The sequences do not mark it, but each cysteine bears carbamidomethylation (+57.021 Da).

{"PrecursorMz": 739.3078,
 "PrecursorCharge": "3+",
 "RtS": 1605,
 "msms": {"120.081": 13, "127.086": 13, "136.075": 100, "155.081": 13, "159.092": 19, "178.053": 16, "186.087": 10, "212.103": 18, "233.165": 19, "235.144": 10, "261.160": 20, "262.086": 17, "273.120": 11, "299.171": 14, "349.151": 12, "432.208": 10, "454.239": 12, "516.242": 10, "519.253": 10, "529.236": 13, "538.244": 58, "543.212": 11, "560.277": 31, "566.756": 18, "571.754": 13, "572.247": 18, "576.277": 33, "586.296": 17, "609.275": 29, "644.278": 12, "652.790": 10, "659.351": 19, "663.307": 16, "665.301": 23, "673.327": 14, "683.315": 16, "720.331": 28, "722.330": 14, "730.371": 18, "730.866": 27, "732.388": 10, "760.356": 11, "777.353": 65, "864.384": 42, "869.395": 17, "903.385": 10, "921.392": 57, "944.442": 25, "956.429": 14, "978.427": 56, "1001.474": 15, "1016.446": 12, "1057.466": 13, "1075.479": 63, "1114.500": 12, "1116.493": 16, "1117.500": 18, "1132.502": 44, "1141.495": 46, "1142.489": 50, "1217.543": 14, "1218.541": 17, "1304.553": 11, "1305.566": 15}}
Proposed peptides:
1. NM[Oxidation]GGPYGGGNYGPGGSGGSGGYGGR[Label:13C(6)15N(4)], probability 99%
Modifications: oxidation on M2 and a heavy SILAC label on R25 | Theoretical neutral mass: 2214.9013 Da | Intensity explained: 46% | Species: Homo sapiens | Observed mass: 2214.902 Da | Order taken from the database: N1-M2, G3-Y11, G21-Y22, G23-R25
Fragment matches: [(127.086, "int. GP-CO"), (136.075, "Imm-Y"), (155.081, "int. GP"), (212.103, "int. GGP"), (262.086, "b2"), (299.171, "y3"), (519.253, "y5"), (529.236, "y13-H2O²⁺"), (538.244, "y13²⁺"), (566.756, "y14²⁺"), (572.247, "b6-CH4SO"), (576.277, "y6"), (663.307, "y7"), (720.331, "y8"), (777.353, "y9"), (864.384, "y10"), (978.427, "y12"), (1057.466, "y13-H2O"), (1075.479, "y13"), (1114.500, "y14-H2O"), (1132.502, "y14")]

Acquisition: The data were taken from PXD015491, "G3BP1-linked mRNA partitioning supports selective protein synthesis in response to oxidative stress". Organism(s): Homo sapiens. The sample was digested using trypsin. The fragmentation method was HCD, and the measurements were made on Orbitrap Fusion Lumos.